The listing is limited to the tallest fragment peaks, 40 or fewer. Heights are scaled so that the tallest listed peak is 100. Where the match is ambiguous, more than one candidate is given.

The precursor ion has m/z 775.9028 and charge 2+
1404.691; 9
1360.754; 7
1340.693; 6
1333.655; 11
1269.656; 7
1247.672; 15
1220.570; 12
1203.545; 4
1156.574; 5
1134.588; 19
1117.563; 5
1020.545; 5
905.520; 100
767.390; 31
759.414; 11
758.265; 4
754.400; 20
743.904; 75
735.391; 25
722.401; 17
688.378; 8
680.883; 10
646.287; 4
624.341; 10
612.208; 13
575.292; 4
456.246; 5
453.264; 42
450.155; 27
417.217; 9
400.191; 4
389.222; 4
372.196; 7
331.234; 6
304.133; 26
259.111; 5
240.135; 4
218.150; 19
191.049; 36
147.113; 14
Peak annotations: y1 +K (147.113) | y2 +A (218.150) | y3 +L (331.234) | y8 (905.520) | y8^2+ (453.264) | y9 +D (1020.545) | y10 +N (1134.588) | y11 +I (1247.672) | y11^2+ (624.341) | y12 +I (1360.754) | y12^2+ (680.883) | b1 +[Carbamyl]-M[Oxidation] (191.049) | b2 +I (304.133) | b3 +I (417.217) | b5 +ND (646.287) | b10 (1220.570) | b11 +L (1333.655) | b12 +A (1404.691) | y10-NH3 (1117.563) | b2-CH4SO (240.135) | b10-CH4SO (1156.574) | b10-NH3 (1203.545) | b11-CH4SO (1269.656) | b12-CH4SO (1340.693) | a3 (389.222) | precursor-CH4SO^2+ (743.904) | precursor-NH3^2+ (767.390) | internal-IIND (456.246) | internal-PRYSA (575.292) | internal-PRYSAL (688.378)
Ranked matches:
- [Carbamyl]-M[Oxidation]IINDPRYSALAK: probable
Monoisotopic mass: 1549.7923 Da
Precursor mass error: -0.8 ppm
Cleavages seen: 8 of 12
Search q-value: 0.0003
Stretches of unproven order: P6-A10

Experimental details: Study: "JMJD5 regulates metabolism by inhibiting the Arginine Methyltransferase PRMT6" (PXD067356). Species listed for the study: Homo sapiens and Mus musculus. The study asks how the dioxygenase JMJD5 acts on its targets and identifies arginine hydroxylation of ISY1, which then inhibits PRMT6. These runs analyse ISY1 in the presence of wild-type or catalytically dead JMJD5, in triplicate, presumably to detect the JMJD5-dependent hydroxylation. The sample: genotype: JMJD5 catalytically dead mutant. Digestion enzyme: trypsin. MS instrument: Orbitrap Fusion Lumos | fragmentation: HCD.